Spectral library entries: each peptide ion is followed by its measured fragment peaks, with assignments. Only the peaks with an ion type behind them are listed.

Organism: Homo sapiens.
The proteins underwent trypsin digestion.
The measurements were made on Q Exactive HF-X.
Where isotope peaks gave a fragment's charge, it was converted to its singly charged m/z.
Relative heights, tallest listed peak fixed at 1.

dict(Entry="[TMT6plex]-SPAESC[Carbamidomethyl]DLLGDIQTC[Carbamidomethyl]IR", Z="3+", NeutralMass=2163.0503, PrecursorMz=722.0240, mz=np.array([1089.511,1075.560,976.428,962.476,958.416,905.453,790.428,701.370,683.358,677.343,660.313,660.232,614.337,586.341,549.283,485.294,457.299,448.235,431.208,389.147,386.261,363.098,317.203,298.141,288.205,286.141,276.066,271.177,248.071,242.150,230.171,229.119,201.124,175.120,171.113,169.098,158.093,141.103,133.043,102.055,101.071]), abundance=np.array([0.14,0.21,1.00,0.68,0.06,0.14,0.41,0.27,0.16,0.22,0.03,0.06,0.70,0.08,0.17,0.36,0.05,0.07,0.05,0.03,0.03,0.15,0.31,0.03,0.12,0.12,0.14,0.06,0.05,0.06,0.84,0.05,0.11,0.34,0.04,0.04,0.06,0.05,0.14,0.13,0.14]), ion=["b8","y9","b7","y8","b7-H2O","y7","y6","b5","b5-H2O","y5","y5-NH3","int(PAESC[Carbamidomethyl]D)","b4","a4","y4","b3","a3","y3","y3-NH3","int(C[Carbamidomethyl]DL)","a2","int(SC[Carbamidomethyl]D)","b1","int(PAE)","y2","int(LGD)","int(C[Carbamidomethyl]D)","y2-NH3","int(SC[Carbamidomethyl])","int(IQ)","whole tag","int(DL)","int(DL-CO)","y1","int(LG)","int(PA)","y1-NH3","int(PA-CO)","C(cam) immonium","E immonium","Q immonium"])
Probability: 0.99